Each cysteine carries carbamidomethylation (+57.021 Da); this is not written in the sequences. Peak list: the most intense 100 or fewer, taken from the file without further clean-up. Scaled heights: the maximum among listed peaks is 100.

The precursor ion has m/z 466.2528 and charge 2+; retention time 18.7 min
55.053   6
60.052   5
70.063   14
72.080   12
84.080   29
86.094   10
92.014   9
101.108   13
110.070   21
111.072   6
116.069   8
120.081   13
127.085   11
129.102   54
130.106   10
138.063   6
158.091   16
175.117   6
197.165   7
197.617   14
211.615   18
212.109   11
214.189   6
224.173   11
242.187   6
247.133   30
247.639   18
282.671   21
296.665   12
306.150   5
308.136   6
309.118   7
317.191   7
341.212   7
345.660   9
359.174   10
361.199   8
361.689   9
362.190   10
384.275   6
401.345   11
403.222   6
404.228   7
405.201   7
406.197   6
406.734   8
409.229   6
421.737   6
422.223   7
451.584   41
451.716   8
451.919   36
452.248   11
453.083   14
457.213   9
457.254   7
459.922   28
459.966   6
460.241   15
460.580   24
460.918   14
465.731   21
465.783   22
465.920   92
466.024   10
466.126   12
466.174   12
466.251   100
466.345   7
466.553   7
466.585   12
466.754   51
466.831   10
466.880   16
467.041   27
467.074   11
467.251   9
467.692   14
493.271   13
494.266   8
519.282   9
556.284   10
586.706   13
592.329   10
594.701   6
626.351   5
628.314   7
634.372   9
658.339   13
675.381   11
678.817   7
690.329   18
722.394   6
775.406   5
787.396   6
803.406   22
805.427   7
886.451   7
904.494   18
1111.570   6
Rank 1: KISPAEMR
Estimated confidence: high
Formula: C39H70N12O12S | Calculated monoisotopic mass: 930.4957 Da | Share of listed intensity explained: 19% | Bonds covered: 4 of 7 | Protein match: 2-oxo acid dehydrogenase subunit E2 (pdhC, I3R8Q8) | Residues: 406-413
Peak labels: 175.12: y1; 690.33: y6; 345.66: y6^2; 803.41: y7; 242.19: b2; 626.35: b6; 158.09: y1-NH3; 224.17: b2-H2O; 101.11: a1; 214.19: a2; 457.25: prec-H2O^2; 466.25: prec^2; 70.06: Imm-P; 84.08: Imm-K-NH3; 86.09: Imm-L/I

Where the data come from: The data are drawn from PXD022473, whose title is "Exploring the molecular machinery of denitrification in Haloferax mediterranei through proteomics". The origin of the sample is Haloferax mediterranei ATCC 33500. Sample details: strain: R-4 (ATCC 33500); material: membrane fraction (detergent micelles); genotype: wild type; treatment: anaerobic with 50 mM nitrate (denitrifying); time: 6 days anaerobic incubation; medium: 20% salt water with 0.5% yeast extract; extract: Triton X-100 solubilised membrane proteins; method: reversed-phase peptide LC, positive ESI QTOF, Auto MS/MS. For digestion, trypsin was used. Fragmentation was carried out by CID.